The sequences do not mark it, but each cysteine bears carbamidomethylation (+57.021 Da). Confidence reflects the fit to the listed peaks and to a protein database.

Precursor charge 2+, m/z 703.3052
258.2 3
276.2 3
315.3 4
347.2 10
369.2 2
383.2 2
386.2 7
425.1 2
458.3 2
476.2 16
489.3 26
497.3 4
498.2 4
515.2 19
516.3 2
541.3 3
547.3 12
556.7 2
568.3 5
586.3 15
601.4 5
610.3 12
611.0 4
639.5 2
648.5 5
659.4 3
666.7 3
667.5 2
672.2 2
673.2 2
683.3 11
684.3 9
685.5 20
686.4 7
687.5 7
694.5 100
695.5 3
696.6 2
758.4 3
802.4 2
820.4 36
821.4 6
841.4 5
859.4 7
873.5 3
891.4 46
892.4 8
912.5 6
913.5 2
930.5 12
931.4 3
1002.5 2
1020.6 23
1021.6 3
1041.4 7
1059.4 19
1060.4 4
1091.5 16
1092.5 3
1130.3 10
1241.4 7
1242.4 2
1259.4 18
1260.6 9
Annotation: 276.2 [y2 +EK], 347.2 [y3 +A], 476.2 [y4 +E], 547.3 [y5 +A], 648.5 [y6 +T], 820.4 [y8 +DG], 891.4 [y9 +A], 1020.6 [y10 +E], 1091.5 [y11 +A], 610.3 [y12 2+ +Q], 315.3 [b3 +GEQ], 386.2 [b4 +A], 515.2 [b5 +E], 586.3 [b6 +A], 758.4 [b8 +DG], 859.4 [b9 +T], 930.5 [b10 +A], 1059.4 [b11 +E], 1259.4 [b13 +AE], 258.2 [y2-H2O], 458.3 [y4-H2O], 802.4 [y8-H2O], 873.5 [y9-H2O], 1002.5 [y10-H2O], 369.2 [b4-NH3], 497.3 [b5-H2O], 568.3 [b6-H2O], 683.3 [b7-H2O], 841.4 [b9-H2O], 912.5 [b10-H2O], 1041.4 [b11-H2O], 1241.4 [b13-H2O], 694.5 [parent-H2O 2+], 516.3 [b5 iso1], 821.4 [y8 iso1], 892.4 [y9 iso1], 931.4 [b10 iso1], 1021.6 [y10 iso1], 1060.4 [b11 iso1], 1092.5 [y11 iso1], 1242.4 [b13-H2O iso1], 1260.6 [b13 iso1]
Best candidate: GEQAEADGTAEAEK [0.99]
Modifications: none
Calculated monoisotopic mass: 1404.6005 Da
Explained intensity: 80%
Backbone bonds with an ion: 11 of 13
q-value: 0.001
Stretches of unproven order: G1-E2, D7-G8

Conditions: The sample under study is from Doryteuthis pealeii. Sample conditions: extract: SDS-PAGE in-gel tryptic digest. The proteins underwent trypsin digestion. Acquisition: CID on LTQ Orbitrap. The fragment scans are low resolution (about ±0.5 m/z).